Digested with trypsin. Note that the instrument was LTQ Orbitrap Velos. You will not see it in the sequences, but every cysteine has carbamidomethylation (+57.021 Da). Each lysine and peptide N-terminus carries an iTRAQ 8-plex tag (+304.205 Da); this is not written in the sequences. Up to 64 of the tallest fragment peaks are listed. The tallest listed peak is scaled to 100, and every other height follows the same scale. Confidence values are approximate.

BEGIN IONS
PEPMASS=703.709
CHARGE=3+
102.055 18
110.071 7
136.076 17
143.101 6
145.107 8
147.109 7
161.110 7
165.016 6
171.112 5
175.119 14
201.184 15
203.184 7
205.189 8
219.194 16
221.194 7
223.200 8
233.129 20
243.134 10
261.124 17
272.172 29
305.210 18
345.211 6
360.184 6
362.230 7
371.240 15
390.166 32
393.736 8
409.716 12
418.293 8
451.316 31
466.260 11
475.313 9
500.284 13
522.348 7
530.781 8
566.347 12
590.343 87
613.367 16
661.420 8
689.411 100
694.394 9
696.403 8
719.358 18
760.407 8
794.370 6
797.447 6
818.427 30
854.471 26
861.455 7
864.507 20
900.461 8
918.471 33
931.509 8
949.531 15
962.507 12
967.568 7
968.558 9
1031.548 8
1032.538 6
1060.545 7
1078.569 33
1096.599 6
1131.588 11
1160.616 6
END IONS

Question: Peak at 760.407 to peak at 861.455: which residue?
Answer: The difference is 101.048, which corresponds to threonine (T), residue mass 101.048.

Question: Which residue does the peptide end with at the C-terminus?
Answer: It is arginine (R).

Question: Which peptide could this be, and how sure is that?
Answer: GIDVPYEIGTM[Oxidation]IEVPR - 99%

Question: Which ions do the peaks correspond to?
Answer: 102.055 imm. E; 136.076 imm. Y; 171.112 internal-IG; 175.119 y1+; 233.129 internal-PY-CO; 243.134 internal-EI; 261.124 internal-PY; 272.172 y2+; 305.210 tag ion; 362.230 b1+; 371.240 y3+; 390.166 internal-PYE; 475.313 b2+; 500.284 y4+; 590.343 b3+; 613.367 y5+; 661.420 a4+; 689.411 b4+; 696.403 y6-CH4SO+; 760.407 y6+; 797.447 y7-CH4SO+; 854.471 y8-CH4SO+; 861.455 y7+; 900.461 y8-H2O+; 918.471 y8+; 931.509 b6-H2O+; 949.531 b6+; 1031.548 y9+; 1060.545 b7-H2O+; 1078.569 b7+; 1096.599 y10-CH4SO+; 1160.616 y10+

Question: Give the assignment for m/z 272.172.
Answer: mz=272.172; ion=y2+; description=the last 2 residues (PR), charge 1+

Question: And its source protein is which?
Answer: pyruvate, phosphate dikinase (PTTT1_LOCUS15500, A0A8J9X186), residues 623 to 638.